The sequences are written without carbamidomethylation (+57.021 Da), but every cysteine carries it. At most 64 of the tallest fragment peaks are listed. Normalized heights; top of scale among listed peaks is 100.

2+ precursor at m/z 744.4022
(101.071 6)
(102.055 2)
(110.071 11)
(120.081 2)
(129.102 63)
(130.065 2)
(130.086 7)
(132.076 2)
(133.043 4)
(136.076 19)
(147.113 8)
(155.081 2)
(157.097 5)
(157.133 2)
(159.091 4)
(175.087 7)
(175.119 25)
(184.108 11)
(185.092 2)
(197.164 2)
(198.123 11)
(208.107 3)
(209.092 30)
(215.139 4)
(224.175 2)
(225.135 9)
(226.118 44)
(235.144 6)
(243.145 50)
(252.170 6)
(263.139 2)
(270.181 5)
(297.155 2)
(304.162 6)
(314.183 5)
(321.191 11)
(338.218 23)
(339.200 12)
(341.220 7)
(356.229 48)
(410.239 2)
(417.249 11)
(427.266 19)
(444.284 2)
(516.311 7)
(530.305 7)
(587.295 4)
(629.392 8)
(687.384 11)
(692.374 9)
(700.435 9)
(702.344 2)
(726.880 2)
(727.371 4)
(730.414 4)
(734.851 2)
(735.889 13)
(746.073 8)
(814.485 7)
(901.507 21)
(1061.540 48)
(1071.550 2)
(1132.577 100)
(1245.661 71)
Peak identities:
| m/z | ion |
|---|---|
| 1132.577 | y10 |
| 1245.661 | y11 |
| 243.145 | b2 |
| 1061.540 | y9 |
| 356.229 | b3 |
| 226.118 | b2-17 |
| 175.119 | y1 |
| 338.218 | b3-18 |
| 901.507 | y8 |
| 427.266 | b4 |
| 735.889 | precursor-17^2 |
| 339.200 | b3-17 |
| 687.384 | y12^2 |
| 417.249 | y3 |
| 225.135 | b2-18 |
| 700.435 | y6 |
| 629.392 | y5 |
| 516.311 | y4 |
| 814.485 | y7 |
| 304.162 | y2 |
| 133.043 | immonium C(cam) |
| 587.295 | b5 |
| 410.239 | b4-17 |
| 102.055 | immonium E |
| 1071.550 | b10 |
Call: NKLACSNALVLER 0.99
Precursor mass error: -1.8 ppm
Bond coverage: 12 of 12
Protein: Polyamine-modulated factor 1-binding protein 1 (PMFBP1, Q8TBY8)
Protein's organism: Homo sapiens
Observed mass: 1486.790 Da

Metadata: Sampled organism(s): Homo sapiens. Sample details: material: ejaculated spermatozoa. The digest was prepared with trypsin. Note that fragmentation was by HCD.